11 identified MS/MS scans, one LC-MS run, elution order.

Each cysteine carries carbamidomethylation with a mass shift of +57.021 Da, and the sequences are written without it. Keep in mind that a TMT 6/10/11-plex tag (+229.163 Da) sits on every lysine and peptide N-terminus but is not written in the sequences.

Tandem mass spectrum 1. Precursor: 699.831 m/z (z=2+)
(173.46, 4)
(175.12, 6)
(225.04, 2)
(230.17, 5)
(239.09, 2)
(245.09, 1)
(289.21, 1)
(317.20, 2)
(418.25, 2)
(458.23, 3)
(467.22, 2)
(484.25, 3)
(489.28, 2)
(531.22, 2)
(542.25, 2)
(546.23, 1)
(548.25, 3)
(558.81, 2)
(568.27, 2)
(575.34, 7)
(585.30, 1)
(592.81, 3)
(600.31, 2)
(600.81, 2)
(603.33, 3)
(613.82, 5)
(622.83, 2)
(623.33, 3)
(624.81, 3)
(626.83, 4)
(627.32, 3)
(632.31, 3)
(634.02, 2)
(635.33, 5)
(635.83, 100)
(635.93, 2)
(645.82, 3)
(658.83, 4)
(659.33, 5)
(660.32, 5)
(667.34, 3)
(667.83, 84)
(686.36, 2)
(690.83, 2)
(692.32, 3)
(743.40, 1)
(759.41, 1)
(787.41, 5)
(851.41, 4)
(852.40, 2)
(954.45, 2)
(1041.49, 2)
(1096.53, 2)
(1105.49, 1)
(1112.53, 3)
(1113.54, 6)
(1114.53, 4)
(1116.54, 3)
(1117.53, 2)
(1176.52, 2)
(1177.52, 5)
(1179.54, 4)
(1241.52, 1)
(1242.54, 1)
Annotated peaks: 175.12 -> y1 +R, 548.25 -> y4 +PM(+15.99)E, 317.20 -> b1 +S, 418.25 -> b2 +T, 489.28 -> b3 +A, 603.33 -> b4 +N, 851.41 -> b6 +M(+15.99)T, 484.25 -> y4-CH4SO, 531.22 -> y4-NH3, 686.36 -> b5-CH4SO, 787.41 -> b6-CH4SO, 289.21 -> a1, 667.83 -> precursor-CH4SO^2, 690.83 -> precursor-H2O^2, 230.17 -> cleaved tag
Hits:
- STANM(+15.99)TPM(+15.99)ER	90%
Modifications: oxidation on M5 and oxidation on M8; Cleavages seen: 6 of 9

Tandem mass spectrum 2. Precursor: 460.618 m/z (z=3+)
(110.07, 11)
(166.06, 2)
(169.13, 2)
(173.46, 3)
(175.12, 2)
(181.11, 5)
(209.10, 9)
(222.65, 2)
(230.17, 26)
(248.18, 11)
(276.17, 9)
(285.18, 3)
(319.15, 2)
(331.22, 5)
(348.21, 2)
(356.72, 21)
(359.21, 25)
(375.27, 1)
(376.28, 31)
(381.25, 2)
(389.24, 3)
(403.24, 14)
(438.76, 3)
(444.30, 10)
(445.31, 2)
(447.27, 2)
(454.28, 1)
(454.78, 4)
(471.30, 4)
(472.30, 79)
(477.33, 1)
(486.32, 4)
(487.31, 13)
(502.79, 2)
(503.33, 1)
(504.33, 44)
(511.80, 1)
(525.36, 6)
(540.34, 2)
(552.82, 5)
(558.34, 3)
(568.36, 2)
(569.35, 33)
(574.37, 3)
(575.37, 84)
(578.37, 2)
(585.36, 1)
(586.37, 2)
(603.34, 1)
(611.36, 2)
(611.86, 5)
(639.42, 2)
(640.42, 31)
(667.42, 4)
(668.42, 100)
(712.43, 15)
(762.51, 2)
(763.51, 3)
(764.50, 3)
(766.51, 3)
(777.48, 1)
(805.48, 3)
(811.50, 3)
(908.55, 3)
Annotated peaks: 376.28 -> y1 +K, 504.33 -> y2 +Q, 575.37 -> y3 +A, 712.43 -> y4 +H, 356.72 -> y4^2, 811.50 -> y5 +V, 908.55 -> y6 +P, 454.78 -> y6^2, 359.21 -> b1 +E, 472.30 -> b2 +I, 569.35 -> b3 +P, 668.42 -> b4 +V, 805.48 -> b5 +H, 403.24 -> b5^2, 438.76 -> b6^2 +A, 502.79 -> b7^2 +Q, 486.32 -> y2-H2O, 487.31 -> y2-NH3, 558.34 -> y3-NH3, 348.21 -> y4-NH3^2, 454.28 -> b2-H2O, 331.22 -> a1, 444.30 -> a2, 640.42 -> a4, 777.48 -> a5, 181.11 -> internal HA-CO, 209.10 -> internal HA, 447.27 -> internal IPVH, 110.07 -> imm(H), 230.17 -> cleaved tag
Hits:
- EIPVHAQK	99%
Modifications: only the fixed ones; Cleavages seen: 7 of 7

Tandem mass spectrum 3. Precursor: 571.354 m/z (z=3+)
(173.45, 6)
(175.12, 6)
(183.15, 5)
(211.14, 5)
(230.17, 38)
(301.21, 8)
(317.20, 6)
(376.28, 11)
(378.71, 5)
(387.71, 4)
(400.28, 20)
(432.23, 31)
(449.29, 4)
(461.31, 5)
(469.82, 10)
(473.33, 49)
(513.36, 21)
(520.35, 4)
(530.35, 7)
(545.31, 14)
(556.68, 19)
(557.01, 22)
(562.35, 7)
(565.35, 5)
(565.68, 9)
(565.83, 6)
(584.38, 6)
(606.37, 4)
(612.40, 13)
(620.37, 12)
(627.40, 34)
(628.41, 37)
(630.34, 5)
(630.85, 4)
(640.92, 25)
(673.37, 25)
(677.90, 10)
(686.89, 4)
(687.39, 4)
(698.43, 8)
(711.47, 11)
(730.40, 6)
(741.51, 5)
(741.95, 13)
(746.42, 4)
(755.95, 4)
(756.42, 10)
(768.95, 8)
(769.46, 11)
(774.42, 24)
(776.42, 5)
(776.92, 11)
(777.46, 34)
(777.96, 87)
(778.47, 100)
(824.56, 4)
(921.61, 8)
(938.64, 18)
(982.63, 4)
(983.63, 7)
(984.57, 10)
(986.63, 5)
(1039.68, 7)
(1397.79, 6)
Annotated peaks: 376.28 -> y1 +K, 473.33 -> y2 +P, 938.64 -> y6, 469.82 -> y6^2, 1039.68 -> y7 +T, 520.35 -> y7^2, 584.38 -> y8^2 +Q, 640.92 -> y9^2 +L, 698.43 -> y10^2 +D, 317.20 -> b1 +S, 432.23 -> b2 +D, 545.31 -> b3 +L, 673.37 -> b4 +Q, 774.42 -> b5 +T, 620.37 -> b9^2, 612.40 -> y3-NH3, 711.47 -> y4-NH3, 824.56 -> y5-NH3, 921.61 -> y6-NH3, 461.31 -> y6-NH3^2, 746.42 -> a5, 565.35 -> precursor-H2O^3, 565.68 -> precursor-NH3^3, 230.17 -> cleaved tag
Hits:
- SDLQTPLVRPK	99%
Modifications: only the fixed ones; Cleavages seen: 7 of 10

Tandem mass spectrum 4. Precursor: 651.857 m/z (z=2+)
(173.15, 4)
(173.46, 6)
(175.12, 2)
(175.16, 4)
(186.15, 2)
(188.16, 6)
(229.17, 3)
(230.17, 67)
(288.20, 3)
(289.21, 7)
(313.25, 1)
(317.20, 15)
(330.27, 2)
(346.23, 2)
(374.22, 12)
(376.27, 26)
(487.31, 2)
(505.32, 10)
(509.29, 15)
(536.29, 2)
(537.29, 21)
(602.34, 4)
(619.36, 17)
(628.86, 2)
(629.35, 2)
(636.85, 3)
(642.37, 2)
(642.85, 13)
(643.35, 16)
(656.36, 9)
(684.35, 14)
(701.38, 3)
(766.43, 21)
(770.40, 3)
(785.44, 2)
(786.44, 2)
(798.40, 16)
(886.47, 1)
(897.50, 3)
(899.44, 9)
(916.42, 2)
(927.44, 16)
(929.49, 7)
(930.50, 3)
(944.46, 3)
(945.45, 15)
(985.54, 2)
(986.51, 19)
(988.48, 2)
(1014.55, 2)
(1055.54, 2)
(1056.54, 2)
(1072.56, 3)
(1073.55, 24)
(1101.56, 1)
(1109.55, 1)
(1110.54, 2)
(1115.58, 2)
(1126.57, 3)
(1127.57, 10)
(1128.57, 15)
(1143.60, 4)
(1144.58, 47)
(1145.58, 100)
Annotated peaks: 376.27 -> y1 +K, 505.32 -> y2 +E, 619.36 -> y3 +N, 766.43 -> y4 +F, 929.49 -> y5 +Y, 986.51 -> y6 +G, 317.20 -> b1 +S, 374.22 -> b2 +G, 537.29 -> b3 +Y, 684.35 -> b4 +F, 798.40 -> b5 +N, 927.44 -> b6 +E, 487.31 -> y2-H2O, 602.34 -> y3-NH3, 289.21 -> a1, 346.23 -> a2, 509.29 -> a3, 656.36 -> a4, 770.40 -> a5, 899.44 -> a6, 642.85 -> precursor-H2O^2, 643.35 -> precursor-NH3^2, 230.17 -> cleaved tag
Hits:
- SGYFNEK	99%
Modifications: only the fixed ones; Cleavages seen: 6 of 6

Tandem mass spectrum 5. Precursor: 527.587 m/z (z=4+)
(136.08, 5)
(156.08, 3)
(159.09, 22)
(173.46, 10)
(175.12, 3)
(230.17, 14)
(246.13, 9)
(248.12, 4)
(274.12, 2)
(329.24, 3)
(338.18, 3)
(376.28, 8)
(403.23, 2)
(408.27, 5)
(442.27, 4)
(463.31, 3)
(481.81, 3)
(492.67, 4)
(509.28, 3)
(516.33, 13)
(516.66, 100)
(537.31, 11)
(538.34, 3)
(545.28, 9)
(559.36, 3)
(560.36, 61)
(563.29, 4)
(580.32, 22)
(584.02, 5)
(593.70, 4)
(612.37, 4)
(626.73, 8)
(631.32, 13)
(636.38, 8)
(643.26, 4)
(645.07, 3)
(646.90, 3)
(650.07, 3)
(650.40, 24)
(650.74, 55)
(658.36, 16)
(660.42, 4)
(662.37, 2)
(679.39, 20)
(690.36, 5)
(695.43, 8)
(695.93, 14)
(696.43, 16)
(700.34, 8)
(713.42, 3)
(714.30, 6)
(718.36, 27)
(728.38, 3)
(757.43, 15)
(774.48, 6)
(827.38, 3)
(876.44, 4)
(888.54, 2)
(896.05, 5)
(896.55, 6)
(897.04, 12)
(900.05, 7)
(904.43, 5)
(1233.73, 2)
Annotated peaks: 376.28 -> y1 +K, 463.31 -> y2 +S, 560.36 -> y3 +P, 646.90 -> y7^2, 593.70 -> y9^3 +KE, 329.24 -> b1 +V, 408.27 -> b3^2 +KE, 481.81 -> b4^2 +F, 774.48 -> b7^2 +LKD, 516.66 -> b7^3, 658.36 -> y4-NH3, 230.17 -> cleaved tag
Hits:
- VKEFLKDPSK	99%
Modifications: only the fixed ones; Cleavages seen: 6 of 9

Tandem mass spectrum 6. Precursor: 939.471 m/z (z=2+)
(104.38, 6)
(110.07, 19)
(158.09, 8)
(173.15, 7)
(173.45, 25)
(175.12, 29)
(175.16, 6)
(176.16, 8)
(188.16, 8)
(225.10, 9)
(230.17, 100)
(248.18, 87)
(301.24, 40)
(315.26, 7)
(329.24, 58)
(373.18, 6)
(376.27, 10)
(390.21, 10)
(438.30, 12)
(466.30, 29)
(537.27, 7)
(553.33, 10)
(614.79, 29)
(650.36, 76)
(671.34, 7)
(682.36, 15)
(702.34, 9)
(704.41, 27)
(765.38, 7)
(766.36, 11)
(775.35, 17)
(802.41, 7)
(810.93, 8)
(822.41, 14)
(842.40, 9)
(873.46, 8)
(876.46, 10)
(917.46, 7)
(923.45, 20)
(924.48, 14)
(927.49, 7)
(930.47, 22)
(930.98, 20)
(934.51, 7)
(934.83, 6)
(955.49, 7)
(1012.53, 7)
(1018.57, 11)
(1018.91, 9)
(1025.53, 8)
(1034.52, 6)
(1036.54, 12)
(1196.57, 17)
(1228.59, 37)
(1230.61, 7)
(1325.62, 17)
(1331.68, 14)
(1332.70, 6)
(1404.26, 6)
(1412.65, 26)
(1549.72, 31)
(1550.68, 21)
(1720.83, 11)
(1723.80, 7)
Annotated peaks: 175.12 -> y1 +R, 390.21 -> y4 +GSA, 537.27 -> y5 +F, 650.36 -> y6 +I, 765.38 -> y7 +D, 822.41 -> y8 +G, 923.45 -> y9 +T, 1036.54 -> y10 +L, 1196.57 -> y11 +C, 1325.62 -> y12 +E, 1412.65 -> y13 +S, 1549.72 -> y14 +H, 775.35 -> y14^2, 329.24 -> b1 +V, 466.30 -> b2 +H, 553.33 -> b3 +S, 682.36 -> b4 +E, 842.40 -> b5 +C, 955.49 -> b6 +L, 1228.59 -> b9 +TGD, 614.79 -> b9^2, 671.34 -> b10^2 +I, 158.09 -> y1-NH3, 373.18 -> y4-NH3, 766.36 -> y14-H2O^2, 301.24 -> a1, 438.30 -> a2, 927.49 -> a6, 930.47 -> precursor-H2O^2, 225.10 -> internal HS, 110.07 -> imm(H), 230.17 -> cleaved tag
Hits:
- VHSECLTGDIFGSAR	99%
Modifications: only the fixed ones; Cleavages seen: 12 of 14

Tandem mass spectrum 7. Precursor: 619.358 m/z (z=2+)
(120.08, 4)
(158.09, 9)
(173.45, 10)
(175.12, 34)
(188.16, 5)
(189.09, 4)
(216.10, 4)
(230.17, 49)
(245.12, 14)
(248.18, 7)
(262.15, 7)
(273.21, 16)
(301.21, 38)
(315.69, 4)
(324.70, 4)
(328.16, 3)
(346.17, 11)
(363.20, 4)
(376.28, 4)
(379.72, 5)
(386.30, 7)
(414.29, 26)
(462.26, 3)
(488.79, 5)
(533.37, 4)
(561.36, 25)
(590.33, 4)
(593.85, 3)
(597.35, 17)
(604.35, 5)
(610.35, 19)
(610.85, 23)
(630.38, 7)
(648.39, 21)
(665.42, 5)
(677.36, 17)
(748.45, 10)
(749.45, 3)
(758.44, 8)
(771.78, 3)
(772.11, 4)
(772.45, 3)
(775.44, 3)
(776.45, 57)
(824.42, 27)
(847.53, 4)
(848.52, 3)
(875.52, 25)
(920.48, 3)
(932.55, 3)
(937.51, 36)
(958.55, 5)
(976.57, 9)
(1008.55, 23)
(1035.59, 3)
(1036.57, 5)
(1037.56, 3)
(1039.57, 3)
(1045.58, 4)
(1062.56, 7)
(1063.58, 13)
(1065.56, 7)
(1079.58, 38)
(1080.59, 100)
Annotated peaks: 175.12 -> y1 +R, 262.15 -> y2 +S, 363.20 -> y3 +T, 462.26 -> y4 +V, 590.33 -> y5 +Q, 677.36 -> y6 +S, 824.42 -> y7 +F, 937.51 -> y8 +L, 301.21 -> b1 +A, 414.29 -> b2 +L, 561.36 -> b3 +F, 648.39 -> b4 +S, 776.45 -> b5 +Q, 875.52 -> b6 +V, 976.57 -> b7 +T, 158.09 -> y1-NH3, 245.12 -> y2-NH3, 346.17 -> y3-NH3, 920.48 -> y8-NH3, 630.38 -> b4-H2O, 758.44 -> b5-H2O, 958.55 -> b7-H2O, 1045.58 -> b8-H2O, 273.21 -> a1, 386.30 -> a2, 533.37 -> a3, 748.45 -> a5, 847.53 -> a6, 610.35 -> precursor-H2O^2, 189.09 -> internal TS, 216.10 -> internal SQ, 120.08 -> imm(F), 230.17 -> cleaved tag, 610.85 -> precursor-H2O^2 13C
Hits:
- ALFSQVTSR	99%
Modifications: only the fixed ones; Cleavages seen: 8 of 8

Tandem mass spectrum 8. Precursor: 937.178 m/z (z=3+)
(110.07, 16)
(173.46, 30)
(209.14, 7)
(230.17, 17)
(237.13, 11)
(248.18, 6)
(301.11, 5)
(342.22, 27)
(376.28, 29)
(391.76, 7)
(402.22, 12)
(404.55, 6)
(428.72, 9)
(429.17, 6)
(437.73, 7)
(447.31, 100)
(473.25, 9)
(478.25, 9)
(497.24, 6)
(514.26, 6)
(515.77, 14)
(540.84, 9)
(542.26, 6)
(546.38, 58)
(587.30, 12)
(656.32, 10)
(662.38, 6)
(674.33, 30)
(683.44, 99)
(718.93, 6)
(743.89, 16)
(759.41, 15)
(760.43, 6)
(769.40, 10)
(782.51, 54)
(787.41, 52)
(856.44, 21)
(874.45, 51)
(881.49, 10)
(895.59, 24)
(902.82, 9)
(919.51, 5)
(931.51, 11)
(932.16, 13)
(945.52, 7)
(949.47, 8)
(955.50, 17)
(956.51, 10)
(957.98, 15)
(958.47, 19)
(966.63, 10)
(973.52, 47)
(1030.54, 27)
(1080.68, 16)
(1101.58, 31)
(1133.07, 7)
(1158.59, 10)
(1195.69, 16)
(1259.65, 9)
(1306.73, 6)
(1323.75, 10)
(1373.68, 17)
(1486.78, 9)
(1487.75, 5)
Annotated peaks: 376.28 -> y1 +K, 447.31 -> y2 +A, 546.38 -> y3 +V, 683.44 -> y4 +H, 342.22 -> y4^2, 782.51 -> y5 +V, 391.76 -> y5^2, 895.59 -> y6 +L, 966.63 -> y7 +A, 1080.68 -> y8 +N, 540.84 -> y8^2, 1195.69 -> y9 +D, 1323.75 -> y10 +Q, 662.38 -> y10^2, 718.93 -> y11^2 +I, 402.22 -> b2 +GD, 473.25 -> b3 +A, 587.30 -> b4 +N, 674.33 -> b5 +S, 787.41 -> b6 +I, 874.45 -> b7 +S, 973.52 -> b8 +V, 1030.54 -> b9 +G, 1101.58 -> b10 +A, 1158.59 -> b11 +G, 1259.65 -> b12 +T, 1373.68 -> b13 +N, 1486.78 -> b14 +I, 1306.73 -> y10-NH3, 881.49 -> y15-H2O^2, 656.32 -> b5-H2O, 769.40 -> b6-H2O, 856.44 -> b7-H2O, 955.50 -> b8-H2O, 945.52 -> a8, 931.51 -> precursor-NH3^3, 209.14 -> internal VH-CO, 237.13 -> internal VH, 301.11 -> internal DAN, 429.17 -> internal QDNA, 110.07 -> imm(H), 230.17 -> cleaved tag
Hits:
- GDANSISVGAGTNIQDNALVHVAK	99%
Modifications: only the fixed ones; Cleavages seen: 22 of 23

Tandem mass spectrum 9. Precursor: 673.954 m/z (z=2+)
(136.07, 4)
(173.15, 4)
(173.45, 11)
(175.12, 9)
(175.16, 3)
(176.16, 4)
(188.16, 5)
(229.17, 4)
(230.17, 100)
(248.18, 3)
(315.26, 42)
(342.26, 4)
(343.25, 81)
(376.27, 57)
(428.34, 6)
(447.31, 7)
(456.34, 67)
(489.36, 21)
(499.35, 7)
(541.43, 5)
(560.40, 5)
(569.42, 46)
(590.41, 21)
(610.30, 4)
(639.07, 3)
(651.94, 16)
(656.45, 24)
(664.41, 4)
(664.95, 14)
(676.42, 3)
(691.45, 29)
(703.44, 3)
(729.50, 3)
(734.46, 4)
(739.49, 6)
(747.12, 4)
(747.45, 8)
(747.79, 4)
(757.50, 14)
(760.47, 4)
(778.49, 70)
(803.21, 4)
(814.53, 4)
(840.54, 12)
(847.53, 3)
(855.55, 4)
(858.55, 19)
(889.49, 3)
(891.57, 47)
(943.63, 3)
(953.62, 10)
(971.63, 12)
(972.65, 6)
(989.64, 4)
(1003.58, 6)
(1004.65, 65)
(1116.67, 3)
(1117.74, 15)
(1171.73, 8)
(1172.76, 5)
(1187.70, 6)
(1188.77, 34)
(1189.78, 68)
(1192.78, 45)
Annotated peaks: 376.27 -> y1 +K, 489.36 -> y2 +I, 590.41 -> y3 +T, 691.45 -> y4 +T, 778.49 -> y5 +S, 891.57 -> y6 +L, 1004.65 -> y7 +L, 343.25 -> b1 +I, 456.34 -> b2 +L, 569.42 -> b3 +L, 656.45 -> b4 +S, 757.50 -> b5 +T, 858.55 -> b6 +T, 971.63 -> b7 +I, 760.47 -> y5-H2O, 739.49 -> b5-H2O, 840.54 -> b6-H2O, 953.62 -> b7-H2O, 315.26 -> a1, 428.34 -> a2, 541.43 -> a3, 729.50 -> a5, 664.95 -> precursor-H2O^2, 230.17 -> cleaved tag
Hits:
- ILLSTTIK	99%
Modifications: only the fixed ones; Cleavages seen: 7 of 7

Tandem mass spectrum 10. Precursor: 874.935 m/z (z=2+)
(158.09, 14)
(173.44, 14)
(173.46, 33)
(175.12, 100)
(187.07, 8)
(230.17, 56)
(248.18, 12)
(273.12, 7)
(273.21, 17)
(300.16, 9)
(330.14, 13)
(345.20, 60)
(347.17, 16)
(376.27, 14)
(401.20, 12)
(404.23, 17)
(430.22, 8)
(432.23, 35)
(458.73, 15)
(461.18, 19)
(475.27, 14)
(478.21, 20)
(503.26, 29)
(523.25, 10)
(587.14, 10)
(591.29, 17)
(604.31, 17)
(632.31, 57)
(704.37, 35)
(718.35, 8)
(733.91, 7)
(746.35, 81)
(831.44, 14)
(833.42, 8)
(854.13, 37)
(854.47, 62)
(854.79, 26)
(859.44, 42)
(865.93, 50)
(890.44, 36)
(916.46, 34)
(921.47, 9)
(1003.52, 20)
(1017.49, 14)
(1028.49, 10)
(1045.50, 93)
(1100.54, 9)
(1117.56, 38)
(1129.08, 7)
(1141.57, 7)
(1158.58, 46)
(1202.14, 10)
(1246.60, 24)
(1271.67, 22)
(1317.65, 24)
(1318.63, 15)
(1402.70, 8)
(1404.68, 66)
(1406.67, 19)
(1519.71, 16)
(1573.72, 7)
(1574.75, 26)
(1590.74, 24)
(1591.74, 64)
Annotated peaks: 175.12 -> y1 +R, 347.17 -> y3 +GD, 478.21 -> y4 +M, 591.29 -> y5 +L, 704.37 -> y6 +L, 833.42 -> y7 +E, 890.44 -> y8 +G, 1003.52 -> y9 +L, 1117.56 -> y10 +N, 1246.60 -> y11 +E, 1317.65 -> y12 +A, 1404.68 -> y13 +S, 345.20 -> b1 +D, 432.23 -> b2 +S, 503.26 -> b3 +A, 632.31 -> b4 +E, 746.35 -> b5 +N, 859.44 -> b6 +L, 916.46 -> b7 +G, 1045.50 -> b8 +E, 1158.58 -> b9 +L, 1271.67 -> b10 +L, 1402.70 -> b11 +M, 1574.75 -> b13 +GD, 158.09 -> y1-NH3, 273.12 -> y2-NH3, 330.14 -> y3-NH3, 461.18 -> y4-NH3, 1100.54 -> y10-NH3, 1028.49 -> b8-NH3, 1141.57 -> b9-NH3, 404.23 -> a2, 475.27 -> a3, 604.31 -> a4, 718.35 -> a5, 831.44 -> a6, 865.93 -> precursor-H2O^2, 187.07 -> internal GE, 300.16 -> internal LGE, 230.17 -> cleaved tag
Hits:
- DSAENLGELLMGDR	99%
Modifications: only the fixed ones; Cleavages seen: 12 of 13

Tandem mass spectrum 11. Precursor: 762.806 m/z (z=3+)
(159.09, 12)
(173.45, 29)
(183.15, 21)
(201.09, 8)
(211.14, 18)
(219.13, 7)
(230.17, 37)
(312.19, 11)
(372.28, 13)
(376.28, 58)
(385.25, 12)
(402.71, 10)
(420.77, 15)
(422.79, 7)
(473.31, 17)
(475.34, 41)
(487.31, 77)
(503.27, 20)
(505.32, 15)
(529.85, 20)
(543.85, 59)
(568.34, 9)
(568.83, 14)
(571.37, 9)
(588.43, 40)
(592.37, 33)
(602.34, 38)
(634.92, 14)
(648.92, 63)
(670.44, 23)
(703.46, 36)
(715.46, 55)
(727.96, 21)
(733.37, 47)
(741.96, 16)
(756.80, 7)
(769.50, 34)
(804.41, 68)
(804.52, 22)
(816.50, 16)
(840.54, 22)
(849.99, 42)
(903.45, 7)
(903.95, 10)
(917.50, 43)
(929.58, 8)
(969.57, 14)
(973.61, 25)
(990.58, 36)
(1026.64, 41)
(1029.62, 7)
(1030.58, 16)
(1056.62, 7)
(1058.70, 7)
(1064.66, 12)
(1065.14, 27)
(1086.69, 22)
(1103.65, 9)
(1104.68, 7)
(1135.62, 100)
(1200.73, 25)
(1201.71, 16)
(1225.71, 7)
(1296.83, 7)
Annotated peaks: 376.28 -> y1 +K, 475.34 -> y2 +V, 588.43 -> y3 +I, 703.46 -> y4 +D, 990.58 -> y6 +WT, 1103.65 -> y7 +L, 1200.73 -> y8 +P, 422.79 -> b4^2, 973.61 -> b5 +E, 487.31 -> b5^2, 1086.69 -> b6 +L, 543.85 -> b6^2, 592.37 -> b7^2 +P, 1296.83 -> b8 +L, 648.92 -> b8^2, 741.96 -> b9^2 +W, 849.99 -> b11^2 +TD, 1058.70 -> a6, 756.80 -> precursor-H2O^3, 183.15 -> internal LP-CO, 211.14 -> internal LP, 159.09 -> imm(W), 230.17 -> cleaved tag
Hits:
- SGKIELPLWTDIVK	99%
Modifications: only the fixed ones; Cleavages seen: 10 of 13

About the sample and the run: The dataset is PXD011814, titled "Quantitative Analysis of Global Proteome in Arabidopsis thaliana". Taxon: Arabidopsis thaliana. Liquid nitrogen grinding, urea lysis, TCA precipitation, trypsin digestion, TMT 6-plex labelling, high pH RP-HPLC into 18 fractions, nanoLC-MS/MS on Q Exactive with EASY-nLC 1000. Recorded for this sample: material: seedling. The enzyme used for digestion was trypsin. Instrument: Q Exactive, HCD.